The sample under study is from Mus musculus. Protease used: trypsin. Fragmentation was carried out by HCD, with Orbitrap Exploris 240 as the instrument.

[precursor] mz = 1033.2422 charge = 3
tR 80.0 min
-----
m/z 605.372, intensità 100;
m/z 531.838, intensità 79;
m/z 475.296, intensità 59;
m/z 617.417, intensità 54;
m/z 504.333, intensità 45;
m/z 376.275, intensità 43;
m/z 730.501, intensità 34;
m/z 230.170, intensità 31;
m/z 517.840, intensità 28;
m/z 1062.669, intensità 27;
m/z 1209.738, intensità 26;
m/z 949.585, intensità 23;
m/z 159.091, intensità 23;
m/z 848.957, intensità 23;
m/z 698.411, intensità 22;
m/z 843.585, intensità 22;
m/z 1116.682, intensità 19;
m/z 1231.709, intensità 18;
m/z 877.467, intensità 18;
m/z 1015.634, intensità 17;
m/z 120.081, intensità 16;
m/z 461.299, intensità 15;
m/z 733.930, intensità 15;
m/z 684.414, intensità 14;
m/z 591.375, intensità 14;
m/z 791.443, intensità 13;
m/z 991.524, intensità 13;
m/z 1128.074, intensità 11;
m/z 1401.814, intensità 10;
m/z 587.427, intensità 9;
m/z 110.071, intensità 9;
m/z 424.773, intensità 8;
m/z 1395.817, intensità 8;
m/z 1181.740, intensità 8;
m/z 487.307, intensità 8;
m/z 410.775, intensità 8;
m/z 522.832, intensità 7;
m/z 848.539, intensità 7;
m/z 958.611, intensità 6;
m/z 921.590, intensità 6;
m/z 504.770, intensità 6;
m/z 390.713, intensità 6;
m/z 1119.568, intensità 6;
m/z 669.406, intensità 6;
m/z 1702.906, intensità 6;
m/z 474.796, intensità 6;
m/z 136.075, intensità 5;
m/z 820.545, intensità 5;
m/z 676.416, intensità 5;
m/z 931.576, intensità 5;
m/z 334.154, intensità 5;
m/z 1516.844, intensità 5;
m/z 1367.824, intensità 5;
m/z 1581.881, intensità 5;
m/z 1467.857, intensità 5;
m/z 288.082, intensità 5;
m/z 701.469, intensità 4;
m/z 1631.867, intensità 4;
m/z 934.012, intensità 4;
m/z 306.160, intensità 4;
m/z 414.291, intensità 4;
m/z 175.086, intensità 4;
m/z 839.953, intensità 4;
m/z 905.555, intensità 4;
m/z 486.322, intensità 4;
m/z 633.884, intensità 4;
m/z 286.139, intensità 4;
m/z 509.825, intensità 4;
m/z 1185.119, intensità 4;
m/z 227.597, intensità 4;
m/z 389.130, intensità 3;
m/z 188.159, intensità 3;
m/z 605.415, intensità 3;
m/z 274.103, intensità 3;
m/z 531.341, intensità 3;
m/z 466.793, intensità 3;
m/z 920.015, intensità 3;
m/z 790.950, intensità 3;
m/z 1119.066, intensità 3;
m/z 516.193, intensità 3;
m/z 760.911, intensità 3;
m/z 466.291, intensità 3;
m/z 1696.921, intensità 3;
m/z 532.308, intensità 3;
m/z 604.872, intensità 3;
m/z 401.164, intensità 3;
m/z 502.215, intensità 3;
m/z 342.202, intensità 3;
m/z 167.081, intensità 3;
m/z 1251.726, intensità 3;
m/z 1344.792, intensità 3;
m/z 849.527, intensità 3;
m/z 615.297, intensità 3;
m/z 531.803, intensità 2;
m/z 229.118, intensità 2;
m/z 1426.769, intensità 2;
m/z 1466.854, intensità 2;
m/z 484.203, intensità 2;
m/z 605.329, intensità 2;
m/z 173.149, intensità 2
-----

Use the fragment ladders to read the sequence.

Given a precursor m/z of 1033.2422 and a charge of 3+, the neutral mass equals 3096.705 Da.

y series | from C-terminus | start H2O + H+ (19.018):
y1 376.275: +357.257 = K(+229.16)
y2 504.333: +128.058 = Q
y3 617.417: +113.084 = L/I
y4 730.501: +113.084 = L/I
y5 843.585: +113.084 = L/I
y6 958.611: +115.026 = D
y7 1015.634: +57.023 = G
y8 1116.682: +101.048 = T
y9 1231.709: +115.027 = D
y10 1344.792: +113.083 = L/I
y11 1401.814: +57.022 = G
y12 1516.844: +115.030 = D
y13 1631.867: +115.023 = D
y14 1702.906: +71.039 = A
Between the last y ion and the whole peptide (MH+): 1394.81 = an unresolved gap

b ions, from the N-terminus, starting at a proton (1.007):
b1 587.427: +586.420 = K(+229.16) with the terminal +229.16
b(n) 701.469: +114.042 = a gap consistent with N, or G + G
b(n) 848.539: +147.070 = F
b(n) 949.585: +101.046 = T
b(n) 1062.669: +113.084 = L/I
b(n) 1209.738: +147.069 = F
b(n) 1395.817: +186.079 = W
b(n) 1466.854: +71.037 = A
b(n) 1581.881: +115.027 = D
b(n) 1696.921: +115.040 = D

These steps get as far as [+229.1629]-K[+229.1629]<114.042>FTLFWADDGLDTGDLLLQK[+229.1629], leaving the gaps open. Mass does not tell L from I, so L stands for either.

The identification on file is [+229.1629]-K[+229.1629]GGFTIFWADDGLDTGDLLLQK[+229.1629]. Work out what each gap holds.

The gap of 114.042 is GG, calculated 114.043.
Calculated mass 3096.710 Da; observed 3096.705 Da.

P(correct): 0.99
Peak labels: Imm-F = 120.081; Imm-W = 159.091; LD internal = 229.118; intact tag = 230.170; DTG internal = 274.103; DGL internal = 286.139; DDG internal = 288.082; FW-CO internal = 306.160; FW internal = 334.154; DLL internal = 342.202; y1 = 376.275; DTGD internal = 389.130; DDGL internal = 401.164; b4 2+ = 424.773; b5-H2O 2+ = 466.291; b5-H2O 2+ isotope = 466.793; b5 2+ = 475.296; y2-H2O = 486.322; y2-NH3 = 487.307; y2 = 504.333; b6-H2O 2+ = 522.832; b6 2+ = 531.838; b1 = 587.427; b7 2+ = 605.372; y3 = 617.417; b8 2+ = 698.411; b3 = 701.469; y4 = 730.501; b9 2+ = 733.930; b10 2+ = 791.443; a4 = 820.545; b11-H2O 2+ = 839.953; y5 = 843.585; b4 = 848.539; b11 2+ = 848.957; b12 2+ = 877.467; a5 = 921.590; b5-H2O = 931.576; b13 2+ = 934.012; b5 = 949.585; y6 = 958.611; b14 2+ = 991.524; y7 = 1015.634; b6 = 1062.669; y8 = 1116.682; b17-H2O 2+ = 1119.066; b17-NH3 2+ = 1119.568; b17 2+ = 1128.074; a7 = 1181.740; b7 = 1209.738; y9 = 1231.709; y10 = 1344.792; a8 = 1367.824; b8 = 1395.817; y11 = 1401.814; b9 = 1466.854; y12 = 1516.844; b10 = 1581.881; y13 = 1631.867; b11 = 1696.921; y14 = 1702.906